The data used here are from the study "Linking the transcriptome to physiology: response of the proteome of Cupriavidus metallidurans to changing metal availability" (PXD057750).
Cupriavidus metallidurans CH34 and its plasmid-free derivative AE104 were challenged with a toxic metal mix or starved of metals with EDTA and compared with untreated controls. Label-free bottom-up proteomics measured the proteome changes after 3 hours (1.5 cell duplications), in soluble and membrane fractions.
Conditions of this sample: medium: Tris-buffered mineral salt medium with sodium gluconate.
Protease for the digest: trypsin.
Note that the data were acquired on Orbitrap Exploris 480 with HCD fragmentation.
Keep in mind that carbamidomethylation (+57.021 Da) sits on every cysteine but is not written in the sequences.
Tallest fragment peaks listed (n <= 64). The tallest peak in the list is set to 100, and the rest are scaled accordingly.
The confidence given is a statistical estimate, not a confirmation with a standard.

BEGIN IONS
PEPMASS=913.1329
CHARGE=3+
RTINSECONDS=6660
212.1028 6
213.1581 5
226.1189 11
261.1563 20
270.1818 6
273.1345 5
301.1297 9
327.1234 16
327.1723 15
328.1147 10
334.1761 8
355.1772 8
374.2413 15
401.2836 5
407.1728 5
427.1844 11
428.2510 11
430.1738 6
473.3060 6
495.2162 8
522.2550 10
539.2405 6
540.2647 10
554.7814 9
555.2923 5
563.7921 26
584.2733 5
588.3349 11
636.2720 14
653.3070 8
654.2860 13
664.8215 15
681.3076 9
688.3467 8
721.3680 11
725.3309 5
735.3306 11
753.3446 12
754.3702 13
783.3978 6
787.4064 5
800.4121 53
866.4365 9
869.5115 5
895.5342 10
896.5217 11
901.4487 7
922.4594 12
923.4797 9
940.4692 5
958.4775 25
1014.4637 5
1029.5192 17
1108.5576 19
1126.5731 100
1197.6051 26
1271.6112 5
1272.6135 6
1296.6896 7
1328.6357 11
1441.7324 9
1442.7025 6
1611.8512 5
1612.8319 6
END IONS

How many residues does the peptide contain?
The peptide is 26 residues long.

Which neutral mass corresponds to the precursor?
Taking the proton mass 1.00728 off the m/z and then multiplying by 3 gives 2736.377 Da.

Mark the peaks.
261.16 (y2), 374.24 (y3), 473.31 (y4), 588.33 (y5), 800.41 (y7), 901.45 (y8), 958.48 (y9), 1029.52 (y10), 1126.57 (y11), 563.79 (y11++), 1197.61 (y12), 1296.69 (y13), 428.25 (b4), 754.37 (b7), 922.46 (b9), 1108.56 (b10), 554.78 (b10++), 1271.61 (b11), 1328.64 (b12), 664.82 (b12++), 1441.73 (b13), 721.37 (b13++), 783.40 (y7-NH3), 940.47 (y9-H2O), 1611.85 (y16-H2O), 1612.83 (y16-NH3), 212.10 (internal PN), 213.16 (internal LV), 226.12 (internal PAG), 270.18 (internal GLV), 328.11 (internal PDD), 334.18 (internal YGL), 355.18 (internal PAW), 407.17 (internal WYG), 427.18 (internal PDDV), 540.26 (internal PDDVI), 688.35 (internal PAWYGL), 1272.61 (b11 M+1)

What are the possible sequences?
{"GLKEPNDPAWYGLVAPAGTPDDVINK": "very strong, 99%"}